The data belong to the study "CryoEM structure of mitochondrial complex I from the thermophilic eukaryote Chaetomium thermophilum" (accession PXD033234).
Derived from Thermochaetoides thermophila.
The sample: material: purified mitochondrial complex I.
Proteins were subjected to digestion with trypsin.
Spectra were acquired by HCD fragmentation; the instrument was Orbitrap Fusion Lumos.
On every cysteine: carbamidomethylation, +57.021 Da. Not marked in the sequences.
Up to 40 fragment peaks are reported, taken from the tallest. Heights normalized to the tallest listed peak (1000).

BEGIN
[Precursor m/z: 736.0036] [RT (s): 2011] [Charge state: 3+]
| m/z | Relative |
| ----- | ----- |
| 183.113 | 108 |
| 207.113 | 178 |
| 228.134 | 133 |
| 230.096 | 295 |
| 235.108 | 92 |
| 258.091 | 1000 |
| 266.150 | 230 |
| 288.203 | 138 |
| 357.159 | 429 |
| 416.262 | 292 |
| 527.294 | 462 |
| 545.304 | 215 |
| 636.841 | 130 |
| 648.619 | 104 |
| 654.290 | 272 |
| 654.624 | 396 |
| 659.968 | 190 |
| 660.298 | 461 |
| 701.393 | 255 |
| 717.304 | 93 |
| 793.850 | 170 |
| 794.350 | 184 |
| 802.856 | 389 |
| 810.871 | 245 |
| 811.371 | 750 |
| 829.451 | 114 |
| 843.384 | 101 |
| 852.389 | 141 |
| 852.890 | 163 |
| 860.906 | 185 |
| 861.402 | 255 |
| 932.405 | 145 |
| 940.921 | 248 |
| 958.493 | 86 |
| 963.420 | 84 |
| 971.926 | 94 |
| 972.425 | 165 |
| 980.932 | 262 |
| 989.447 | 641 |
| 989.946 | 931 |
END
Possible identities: {"AGVPCVPGYHGEEQGVEQLR + an aluminium ion in place of three protons (+23.958 Da) (site open)": "40%"}
Measured neutral mass: 2204.989 Da
Interpreted peaks:
m/z 288.203: y2
m/z 416.262: y3
m/z 545.304: y4
m/z 701.393: y6
m/z 829.451: y7
m/z 958.493: y8
m/z 861.402: y15++
m/z 660.298: y17+++
m/z 228.134: b3
m/z 527.294: y4-H2O
m/z 802.856: y14-H2O++
m/z 852.389: y15-H2O++
m/z 932.405: y16-H2O++
m/z 980.932: y17-H2O++
m/z 357.159: internal VPC
m/z 852.890: y15-H2O++ M+1